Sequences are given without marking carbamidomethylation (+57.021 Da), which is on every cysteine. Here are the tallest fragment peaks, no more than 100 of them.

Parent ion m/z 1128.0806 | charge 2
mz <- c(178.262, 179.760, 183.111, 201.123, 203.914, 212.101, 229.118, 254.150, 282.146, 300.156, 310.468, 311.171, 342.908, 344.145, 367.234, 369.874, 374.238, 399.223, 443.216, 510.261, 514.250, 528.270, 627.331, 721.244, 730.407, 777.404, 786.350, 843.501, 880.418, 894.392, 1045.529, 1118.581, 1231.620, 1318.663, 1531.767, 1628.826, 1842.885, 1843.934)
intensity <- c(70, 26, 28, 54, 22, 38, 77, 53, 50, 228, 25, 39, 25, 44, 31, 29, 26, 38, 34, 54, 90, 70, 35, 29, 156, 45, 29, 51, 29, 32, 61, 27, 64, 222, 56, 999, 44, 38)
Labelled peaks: {"y3+ +NIK": 374.238, "y7+": 730.407, "y8+ +I": 843.501, "y11+ +WSD": 1231.620, "y12+ +S": 1318.663, "y14+ +NV": 1531.767, "y15+ +P": 1628.826, "b2+ +EV": 229.118, "b3+ +A": 300.156, "b5+ +ID": 528.270, "b6+ +V": 627.331, "b3-H2O+": 282.146, "b5-H2O+": 510.261, "a2+": 201.123, "int PN": 212.101, "int VPN": 311.171, "int VAID": 399.223}
Possible sequences: {"EVAIDVPNVSWSDIGGLENIK": "high"}
Modified residues: none
Elemental formula: C100H159N25O34
Theoretical neutral mass: 2254.1481 Da
Precursor error: -0.7 ppm
Protein match: ATPase family gene 2 protein homolog A (Afg2a, Q3UMC0)
Position in protein: 616-636
Protein's organism: Mus musculus
Measured neutral mass: 2254.147 Da
Stretches of unproven order: E1-V2, I4-D5, N8-V9, W11-D13, G15-E18, N19-K21

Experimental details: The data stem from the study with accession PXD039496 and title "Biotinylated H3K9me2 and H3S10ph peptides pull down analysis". Taxon: Mus musculus. Mouse spermatogonial stem cells were differentiated in vitro for 48 h by co-culture with testicular somatic cells, and lysates were used for pull-down with biotinylated histone H3 peptides. Unmodified H3, H3K9me2 and H3S10ph peptide baits (three replicates each) were compared to identify modification-specific binding proteins. Digestion was done with trypsin. Source instrument: Orbitrap Fusion Lumos. Processing: isotope clusters collapsed and converted to charge 1; other peaks left as measured.